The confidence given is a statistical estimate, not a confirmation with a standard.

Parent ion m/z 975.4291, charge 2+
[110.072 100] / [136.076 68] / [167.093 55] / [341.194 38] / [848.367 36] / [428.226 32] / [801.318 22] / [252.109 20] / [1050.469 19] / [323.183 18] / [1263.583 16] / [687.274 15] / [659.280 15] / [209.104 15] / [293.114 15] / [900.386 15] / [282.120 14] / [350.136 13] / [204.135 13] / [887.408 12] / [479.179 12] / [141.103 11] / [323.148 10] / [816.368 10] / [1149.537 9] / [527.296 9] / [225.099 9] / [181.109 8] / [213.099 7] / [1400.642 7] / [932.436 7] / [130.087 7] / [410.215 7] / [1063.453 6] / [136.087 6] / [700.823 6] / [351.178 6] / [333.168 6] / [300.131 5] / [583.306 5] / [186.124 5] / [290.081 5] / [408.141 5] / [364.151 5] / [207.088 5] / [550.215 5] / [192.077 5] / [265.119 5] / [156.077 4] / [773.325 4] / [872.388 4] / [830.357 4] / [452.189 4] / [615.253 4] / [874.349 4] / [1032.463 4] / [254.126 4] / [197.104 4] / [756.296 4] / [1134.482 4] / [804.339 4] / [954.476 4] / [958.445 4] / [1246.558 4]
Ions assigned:
* 110.072 = Imm-H
* 136.076 = Imm-Y
* 181.109 = internal-AH-28
* 186.124 = y1-18
* 197.104 = internal-SH-28
* 204.135 = y1
* 207.088 = internal-SH-18
* 209.104 = internal-AH
* 225.099 = internal-SH
* 252.109 = internal-HN
* 265.119 = internal-YE-28
* 290.081 = internal-C(+57.02)E
* 293.114 = internal-YE
* 323.148 = internal-AHN
* 323.183 = y2-18
* 341.194 = y2
* 350.136 = b3
* 351.178 = internal-HNV
* 364.151 = internal-YEA
* 408.141 = internal-DYE
* 410.215 = y3-18
* 428.226 = y3
* 452.189 = internal-EAHN
* 479.179 = b4
* 527.296 = y4
* 550.215 = b5
* 659.280 = a6
* 687.274 = b6
* 700.823 = y11^2
* 773.325 = a7
* 801.318 = b7
* 816.368 = y6
* 872.388 = a8
* 887.408 = y7
* 900.386 = b8
* 1032.463 = y8-18
* 1050.469 = y8
* 1063.453 = b9
* 1134.482 = b10
* 1149.537 = y9
* 1246.558 = y10-17
* 1263.583 = y10
* 1400.642 = y11
Assignment: ADYEAHNVYAC(+57.02)EVSHK(+57.02) (prob. 55%) / ADYEAHNVYAC(+57.02)EVSH(+57.02)K (prob. 20%) / anything else (prob. 25%)
Neutral mass: 1948.844 Da

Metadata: Species sampled: Equus caballus. The sample was digested using trypsin. Data acquired on Q Exactive.